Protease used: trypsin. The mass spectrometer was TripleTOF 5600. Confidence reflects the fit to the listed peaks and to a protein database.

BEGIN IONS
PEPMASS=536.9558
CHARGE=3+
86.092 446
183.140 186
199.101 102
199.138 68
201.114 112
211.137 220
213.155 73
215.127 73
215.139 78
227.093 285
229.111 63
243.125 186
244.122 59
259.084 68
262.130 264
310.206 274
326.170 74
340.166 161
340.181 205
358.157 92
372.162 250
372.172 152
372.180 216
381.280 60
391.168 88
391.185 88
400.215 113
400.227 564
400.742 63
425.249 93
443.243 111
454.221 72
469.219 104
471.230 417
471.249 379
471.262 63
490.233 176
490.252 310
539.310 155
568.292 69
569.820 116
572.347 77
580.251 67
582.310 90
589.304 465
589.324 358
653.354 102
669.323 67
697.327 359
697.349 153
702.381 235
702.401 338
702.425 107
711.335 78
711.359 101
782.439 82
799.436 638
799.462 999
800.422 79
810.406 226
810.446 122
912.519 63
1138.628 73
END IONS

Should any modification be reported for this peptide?
No reportable modification.

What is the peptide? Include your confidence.
IEEVPELPLVVEDK (firm, 99%)

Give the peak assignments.
  215.139 a2
  326.170 EVP internal
  372.180 b3
  391.185 y3
  400.227 y7^2+
  471.249 b4
  490.252 y4
  568.292 b5
  569.820 y10^2+
  589.324 y5
  653.354 PLVVED internal
  697.349 b6
  702.401 y6
  782.439 y7-NH3
  799.462 y7
  1138.628 y10

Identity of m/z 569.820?
m/z 569.820 represents y10^2+, namely the last 10 residues (PELPLVVEDK), charge 2+.

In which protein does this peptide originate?
Large ribosomal subunit protein uL4 (RPL4, P36578), residues 144 to 157.

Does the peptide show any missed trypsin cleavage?
Missed sites: 0.